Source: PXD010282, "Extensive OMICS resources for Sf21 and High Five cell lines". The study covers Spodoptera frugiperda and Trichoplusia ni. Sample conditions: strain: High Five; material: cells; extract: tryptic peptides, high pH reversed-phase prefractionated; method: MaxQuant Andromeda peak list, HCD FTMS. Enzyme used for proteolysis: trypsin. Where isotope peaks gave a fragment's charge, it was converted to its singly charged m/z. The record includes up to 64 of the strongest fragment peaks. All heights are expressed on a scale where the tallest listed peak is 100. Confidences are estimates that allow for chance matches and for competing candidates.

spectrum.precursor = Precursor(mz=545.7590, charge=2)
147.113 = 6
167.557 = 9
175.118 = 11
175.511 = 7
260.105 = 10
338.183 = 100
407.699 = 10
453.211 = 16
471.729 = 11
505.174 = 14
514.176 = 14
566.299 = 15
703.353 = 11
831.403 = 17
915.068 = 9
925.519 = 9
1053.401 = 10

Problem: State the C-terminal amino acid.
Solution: R, that is, arginine.

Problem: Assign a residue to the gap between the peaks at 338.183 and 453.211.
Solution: For a gap of 115.028, the match is asparagine (N) with deamidation, with residue mass 115.027.

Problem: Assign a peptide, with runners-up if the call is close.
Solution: MQQHIN[Deamidated]YR
Match probability: 99%

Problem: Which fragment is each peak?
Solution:
* 175.118 = y1
* 260.105 = b2
* 338.183 = y2
* 407.699 = y6-NH3(2+)
* 453.211 = y3
* 471.729 = y7-NH3(2+)
* 566.299 = y4
* 703.353 = y5
* 831.403 = y6

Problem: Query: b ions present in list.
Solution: b2.

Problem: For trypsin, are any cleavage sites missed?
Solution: Zero.

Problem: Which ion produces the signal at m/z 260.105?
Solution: You are looking at b2 at m/z 260.105, which corresponds to the first 2 residues (MQ), charge 1+.